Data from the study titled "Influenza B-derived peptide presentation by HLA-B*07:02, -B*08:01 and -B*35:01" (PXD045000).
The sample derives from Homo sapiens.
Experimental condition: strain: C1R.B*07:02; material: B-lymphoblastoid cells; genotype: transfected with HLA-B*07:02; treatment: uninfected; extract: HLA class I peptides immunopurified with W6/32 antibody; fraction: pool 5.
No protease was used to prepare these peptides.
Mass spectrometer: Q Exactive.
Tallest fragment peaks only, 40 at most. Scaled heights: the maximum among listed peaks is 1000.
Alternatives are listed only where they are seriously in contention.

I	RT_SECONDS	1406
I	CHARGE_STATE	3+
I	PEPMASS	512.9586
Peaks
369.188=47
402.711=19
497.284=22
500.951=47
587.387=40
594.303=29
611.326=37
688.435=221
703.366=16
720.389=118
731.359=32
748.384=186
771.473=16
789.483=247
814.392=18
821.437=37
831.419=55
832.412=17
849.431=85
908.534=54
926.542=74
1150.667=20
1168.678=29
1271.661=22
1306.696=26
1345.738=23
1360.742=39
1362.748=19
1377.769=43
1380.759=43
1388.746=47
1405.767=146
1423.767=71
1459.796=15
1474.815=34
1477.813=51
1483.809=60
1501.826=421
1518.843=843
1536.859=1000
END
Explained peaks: [(369.188, "b_3"), (497.284, "b_4"), (587.387, "y_5"), (594.303, "b_5-NH3"), (611.326, "b_5"), (688.435, "y_6"), (720.389, "a_6"), (731.359, "b_6-NH3"), (748.384, "b_6"), (771.473, "y_7-H2O"), (789.483, "y_7"), (821.437, "a_7"), (831.419, "b_7-H2O"), (832.412, "b_7-NH3"), (849.431, "b_7"), (908.534, "y_8-H2O"), (926.542, "y_8"), (1150.667, "y_10-H2O"), (1168.678, "y_10"), (1306.696, "b_11"), (1362.748, "y_12-H2O"), (1377.769, "a_12"), (1380.759, "y_12"), (1388.746, "b_12-NH3"), (1405.767, "b_12"), (1536.859, "p")]
Hits:
1) RPDKNHTTIRSVL - 99%
Modifications: none
Formula: C65H113N23O20
Calculated mass: 1535.8532 Da
Mass error: +0.5 ppm
From protein: E3 ubiquitin-protein ligase RFWD3 (RFWD3, Q6PCD5)
Position in protein: 655-667
Stretches of unproven order: P2-D3, I9-S11